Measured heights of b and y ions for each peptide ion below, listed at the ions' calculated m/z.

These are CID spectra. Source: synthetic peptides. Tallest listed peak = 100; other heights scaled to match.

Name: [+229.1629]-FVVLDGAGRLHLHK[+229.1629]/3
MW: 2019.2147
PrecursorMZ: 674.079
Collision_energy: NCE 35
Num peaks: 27
376.276 22 y1
377.239 13 b1
382.242 4 y4++
438.784 2 y5++
476.307 11 b2
513.335 13 y2
516.835 5 y6++
545.346 4 y7++
572.837 13 b9++
575.375 11 b3
580.864 4 y8++
609.375 100 y9++
626.419 9 y3
629.379 9 b10++
688.460 5 b4
697.909 11 b11++
723.431 24 y11++
754.451 7 b12++
763.478 5 y4
772.965 18 y12++
803.486 53 b5
822.980 25 b13++
860.508 4 b6
876.562 7 y5
931.545 47 b7
988.567 2 b8
1217.743 2 y9

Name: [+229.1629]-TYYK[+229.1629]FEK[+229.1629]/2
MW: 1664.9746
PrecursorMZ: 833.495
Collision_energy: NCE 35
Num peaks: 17
331.218 22 b1
376.276 76 y1
494.281 28 b2
505.318 44 y2
507.805 5 b4++
581.339 9 b5++
586.858 30 y5++
645.860 62 b6++
652.387 62 y3
657.345 27 b3
668.389 67 y6++
1009.645 43 y4
1014.602 60 b4
1161.671 29 b5
1172.708 66 y5
1290.714 100 b6
1335.771 63 y6

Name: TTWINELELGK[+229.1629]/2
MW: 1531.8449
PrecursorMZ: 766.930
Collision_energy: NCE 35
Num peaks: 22
376.276 61 y1
389.182 8 b3
433.297 100 y2
459.279 1 y6++
502.266 7 b4
516.300 1 y7++
546.381 69 y3
572.842 1 y8++
616.309 4 b5
665.882 28 y9++
675.424 61 y4
716.406 3 y10++
745.352 34 b6
788.508 39 y5
858.436 9 b7
917.551 15 y6
987.478 16 b8
1031.593 51 y7
1100.562 18 b9
1144.677 11 y8
1157.584 8 b10
1330.757 1 y9

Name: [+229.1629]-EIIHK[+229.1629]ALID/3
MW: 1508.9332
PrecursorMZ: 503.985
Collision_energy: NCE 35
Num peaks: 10
247.129 5 y2
360.213 100 y3
361.724 30 b4++
463.287 10 y6++
472.297 10 b2
540.352 45 b5++
575.871 45 b6++
585.381 25 b3
632.413 35 b7++
788.508 10 y5

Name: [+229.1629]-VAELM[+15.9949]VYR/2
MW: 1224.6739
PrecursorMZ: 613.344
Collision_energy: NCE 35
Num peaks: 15
175.119 6 y1
329.239 59 b1
338.182 8 y2
349.189 1 y5++
400.276 14 b2
437.251 8 y3
529.318 100 b3
584.286 13 y4
642.402 26 b4
697.370 72 y5
789.438 40 b5
826.413 15 y6
888.506 59 b6
897.450 86 y7
1051.570 44 b7

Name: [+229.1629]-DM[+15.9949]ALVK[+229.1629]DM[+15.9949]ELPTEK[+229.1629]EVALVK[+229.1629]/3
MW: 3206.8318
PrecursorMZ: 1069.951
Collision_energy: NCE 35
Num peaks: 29
345.197 8 b1
376.276 19 y1
563.270 8 b3
588.428 8 y3
622.921 8 y7++
624.357 8 b7++
659.465 8 y4
737.966 12 y9++
758.534 8 y5
775.422 4 b5
786.492 19 y10++
818.938 8 b10++
843.034 8 y11++
867.465 8 b11++
887.576 8 y6
907.556 4 y12++
981.073 27 y13++
982.510 15 b13++
1038.587 100 y14++
1217.216 12 y15++
1225.660 8 b15++
1247.707 8 b7
1275.194 4 b16++
1310.713 8 b17++
1323.292 8 y17++
1367.255 8 b18++
1416.789 4 b19++
1432.328 4 y19++
1571.977 8 y10

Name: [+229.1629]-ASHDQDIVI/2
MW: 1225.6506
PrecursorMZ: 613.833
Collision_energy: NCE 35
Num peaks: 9
384.696 3 b5++
442.209 45 b6++
498.751 100 b7++
525.298 2 b3
548.285 97 b8++
640.325 2 b4
768.384 1 b5
883.411 2 b6
996.495 3 b7

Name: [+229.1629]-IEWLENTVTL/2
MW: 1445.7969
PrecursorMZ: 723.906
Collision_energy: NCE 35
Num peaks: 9
233.150 13 y2
547.309 1 y5
658.376 100 b3
676.351 1 y6
771.460 4 b4
900.503 4 b5
1014.546 3 b6
1115.593 6 b7
1214.662 45 b8

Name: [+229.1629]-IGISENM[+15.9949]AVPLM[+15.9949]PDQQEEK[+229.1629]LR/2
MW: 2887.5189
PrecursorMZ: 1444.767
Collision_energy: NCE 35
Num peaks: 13
645.461 6 y3
774.503 6 y4
1061.550 19 b8
1159.663 44 y7
1160.618 100 b9
1273.643 6 y20++
1357.711 6 b20++
1370.755 12 b11
1371.743 56 y9
1517.791 12 b12
1518.778 19 y10
1728.915 88 y12
1729.870 75 b14

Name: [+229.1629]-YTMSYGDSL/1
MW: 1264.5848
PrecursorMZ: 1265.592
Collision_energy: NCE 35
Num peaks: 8
393.234 4 b1
494.281 7 b2
625.322 11 b3
712.354 15 b4
875.417 13 b5
932.439 9 b6
1047.465 100 b7
1134.497 19 b8

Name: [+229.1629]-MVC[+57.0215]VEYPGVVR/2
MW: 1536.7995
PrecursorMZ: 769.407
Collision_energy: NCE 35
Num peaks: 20
274.187 2 y2
361.211 34 b1
430.277 2 y4
460.279 21 b2
527.330 22 y5
539.771 2 y9++
589.305 4 y10++
620.310 24 b3
690.393 100 y6
719.378 18 b4
819.436 22 y7
848.421 97 b5
918.504 21 y8
1011.484 50 b6
1078.535 52 y9
1108.537 1 b7
1165.558 12 b8
1177.603 38 y10
1264.627 7 b9
1363.695 17 b10